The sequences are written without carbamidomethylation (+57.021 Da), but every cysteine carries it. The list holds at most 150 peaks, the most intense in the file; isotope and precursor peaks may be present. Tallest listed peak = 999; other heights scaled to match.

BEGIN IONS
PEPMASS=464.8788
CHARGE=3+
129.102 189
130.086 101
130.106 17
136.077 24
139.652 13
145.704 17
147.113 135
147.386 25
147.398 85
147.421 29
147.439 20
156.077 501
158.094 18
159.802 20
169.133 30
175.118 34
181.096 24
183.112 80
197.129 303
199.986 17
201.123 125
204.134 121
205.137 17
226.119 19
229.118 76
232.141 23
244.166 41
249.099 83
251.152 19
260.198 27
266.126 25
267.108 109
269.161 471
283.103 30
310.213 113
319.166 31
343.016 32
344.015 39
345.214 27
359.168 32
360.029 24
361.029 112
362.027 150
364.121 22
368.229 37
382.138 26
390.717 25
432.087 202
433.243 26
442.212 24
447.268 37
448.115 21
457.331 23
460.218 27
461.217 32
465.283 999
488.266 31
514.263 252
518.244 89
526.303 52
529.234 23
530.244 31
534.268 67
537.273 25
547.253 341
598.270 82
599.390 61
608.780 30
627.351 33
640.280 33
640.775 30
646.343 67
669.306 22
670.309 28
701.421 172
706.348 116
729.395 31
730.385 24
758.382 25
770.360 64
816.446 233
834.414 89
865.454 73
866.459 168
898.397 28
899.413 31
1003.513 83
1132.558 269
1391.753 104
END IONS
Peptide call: LDEHQTAEM[Oxidation]FR [strong]
Formula: C58H89N17O21S
Monoisotopic mass: 1391.6140 Da
Intensity explained: 9%
Backbone bonds with an ion: 8 of 10
Stretches of unproven order: E8-F10
Labelled peaks:
y1: 175.12
y4: 598.27
y5: 669.31
y6: 770.36
y7: 898.40
y8^2: 518.24
y10^2: 640.28
b2: 229.12
y1-NH3: 158.09
y4-CH4SO: 534.27
y7-CH4SO: 834.41
a2: 201.12

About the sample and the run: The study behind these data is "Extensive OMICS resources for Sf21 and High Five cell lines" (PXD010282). The study's record names Spodoptera frugiperda and Trichoplusia ni. Sample details: strain: High Five; material: cells; extract: tryptic peptides, high pH reversed-phase prefractionated; method: MaxQuant Andromeda peak list, HCD FTMS. Enzymatic digestion was performed using trypsin. Fragment peaks have been charge-reduced to 1+ wherever their charge could be determined.